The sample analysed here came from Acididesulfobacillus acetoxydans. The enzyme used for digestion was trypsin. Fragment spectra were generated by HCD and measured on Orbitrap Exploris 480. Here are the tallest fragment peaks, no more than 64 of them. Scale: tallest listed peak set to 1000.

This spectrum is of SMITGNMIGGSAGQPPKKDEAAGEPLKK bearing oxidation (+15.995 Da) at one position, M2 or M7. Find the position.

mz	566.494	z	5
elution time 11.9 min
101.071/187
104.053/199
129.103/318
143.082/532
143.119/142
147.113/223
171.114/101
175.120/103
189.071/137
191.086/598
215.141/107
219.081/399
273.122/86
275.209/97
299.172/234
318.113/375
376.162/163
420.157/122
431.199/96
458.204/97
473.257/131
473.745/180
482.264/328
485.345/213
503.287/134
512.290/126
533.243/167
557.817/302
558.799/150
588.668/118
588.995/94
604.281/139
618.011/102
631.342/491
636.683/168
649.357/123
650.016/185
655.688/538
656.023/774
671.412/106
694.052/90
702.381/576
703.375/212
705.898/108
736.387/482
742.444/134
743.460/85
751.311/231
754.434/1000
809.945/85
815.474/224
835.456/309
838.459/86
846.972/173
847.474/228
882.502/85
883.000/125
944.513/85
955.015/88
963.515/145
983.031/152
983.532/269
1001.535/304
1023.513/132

Assigned site M7: SMITGNM[Oxidation]IGGSAGQPPKKDEAAGEPLKK. The ions b2 at 219.081 and b6 at 604.281 fit M7 and not M2.

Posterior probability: 98%
Peaks accounted for:
754.43: y14^2+
656.02: y20^3+ isotope
191.09: a2
655.69: y20^3+
219.08: b2
129.10: y1-18
983.53: y20^2+ isotope
751.31: b7
847.47: y16^2+ isotope
147.11: y1
485.35: y4
104.05: immonium M
101.07: immonium Q
846.97: y16^2+
636.68: y19^3+
983.03: y20^2+
604.28: b6
503.29: y14^3+
742.44: y7
883.00: y17^2+ isotope
420.16: int. TGNM[Oxidation]
588.67: y17^3+
705.90: y13^2+
671.41: y6
275.21: y2
838.46: y16-17^2+
273.12: int. TGN
882.50: y17^2+
809.95: y15-17^2+
Probably co-isolated: MGELAGQEAVK (2+), giving b2 189.07, b3 318.11, b4 431.20, y6 631.34, y7 702.38, y9 944.51, y10 1001.54